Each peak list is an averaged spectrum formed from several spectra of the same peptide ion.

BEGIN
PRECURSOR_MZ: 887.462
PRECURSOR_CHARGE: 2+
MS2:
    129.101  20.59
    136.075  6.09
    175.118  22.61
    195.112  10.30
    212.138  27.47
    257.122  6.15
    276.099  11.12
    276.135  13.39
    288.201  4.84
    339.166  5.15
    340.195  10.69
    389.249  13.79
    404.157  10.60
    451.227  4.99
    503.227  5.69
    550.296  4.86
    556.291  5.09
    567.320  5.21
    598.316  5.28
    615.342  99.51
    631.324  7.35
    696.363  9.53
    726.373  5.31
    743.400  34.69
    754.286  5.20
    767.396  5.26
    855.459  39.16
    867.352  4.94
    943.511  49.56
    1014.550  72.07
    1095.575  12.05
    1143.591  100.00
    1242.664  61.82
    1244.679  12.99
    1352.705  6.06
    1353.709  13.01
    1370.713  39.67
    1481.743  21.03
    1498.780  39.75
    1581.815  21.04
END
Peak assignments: y1 +R 175.12; y2 +L 288.20; y3 +T 389.25; y5 +PE 615.34; y6 +Q 743.40; y8 +SL 943.51; y9 +A 1014.55; y10 +E 1143.59; y11 +V 1242.66; y12 +Q 1370.71; y13 +Q 1498.78; b2 +KM[Oxidation] 276.14; b5 +QQV 631.32; y5-NH3 598.32; y6-NH3 726.37; y12-H2O 1352.71; y12-NH3 1353.71; y13-NH3 1481.74; y14-CH4SO 1581.82; b2-CH4SO 212.14; b3-CH4SO 340.20; b5-CH4SO 567.32; b6-CH4SO 696.36; b7-CH4SO 767.40; b10-CH4SO 1095.58; precursor-CH4SO(2+) 855.46; int. QQ 257.12; int. M[Oxidation]Q 276.10; int. M[Oxidation]QQ 404.16; int. M[Oxidation]QQV 503.23
Putative peptide: KM[Oxidation]QQVEASLQPETLR 0.99
Elemental formula: C74H128N22O26S; Calculated monoisotopic mass: 1772.9091 Da; Matched intensity: 91%; Bond coverage: 11 of 14; Protein match: Serine protease inhibitor A3F (Serpina3f, Q80X76); Order not shown by the fragments: K1-M2, S8-L9, P11-E12

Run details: The sample derives from Mus musculus. Fragmentation was carried out by HCD.